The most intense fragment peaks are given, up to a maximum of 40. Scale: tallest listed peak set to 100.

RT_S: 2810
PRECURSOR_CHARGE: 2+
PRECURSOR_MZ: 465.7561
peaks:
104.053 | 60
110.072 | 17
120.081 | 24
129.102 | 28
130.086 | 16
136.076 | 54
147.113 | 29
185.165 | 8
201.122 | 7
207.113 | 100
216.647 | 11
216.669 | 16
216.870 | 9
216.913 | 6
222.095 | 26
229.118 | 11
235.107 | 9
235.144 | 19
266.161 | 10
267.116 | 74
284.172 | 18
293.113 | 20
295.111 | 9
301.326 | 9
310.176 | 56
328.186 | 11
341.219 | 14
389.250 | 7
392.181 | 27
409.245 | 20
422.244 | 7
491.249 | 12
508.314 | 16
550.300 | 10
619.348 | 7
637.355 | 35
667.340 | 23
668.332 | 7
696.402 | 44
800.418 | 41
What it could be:
#1 SFGELLHK (fairly confident)
Mods: none
Calculated monoisotopic mass: 929.4971 Da
Error: +0.6 ppm
Explained intensity: 33%
Cleavages seen: 4 of 7
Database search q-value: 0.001
Measured neutral mass: 929.498 Da
Peak labels:
m/z 147.11: y1
m/z 284.17: y2
m/z 696.40: y6
m/z 422.24: y7++
m/z 235.11: b2
m/z 129.10: y1-H2O
m/z 130.09: y1-NH3
m/z 266.16: y2-H2O
m/z 207.11: a2
m/z 110.07: imm(H)
m/z 120.08: imm(F)

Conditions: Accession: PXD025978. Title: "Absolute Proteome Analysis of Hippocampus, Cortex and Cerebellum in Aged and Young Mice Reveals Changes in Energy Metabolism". The analysed material came from Mus musculus. Digestion was done with trypsin. Tandem mass spectra were obtained on Q Exactive HF by means of HCD fragmentation.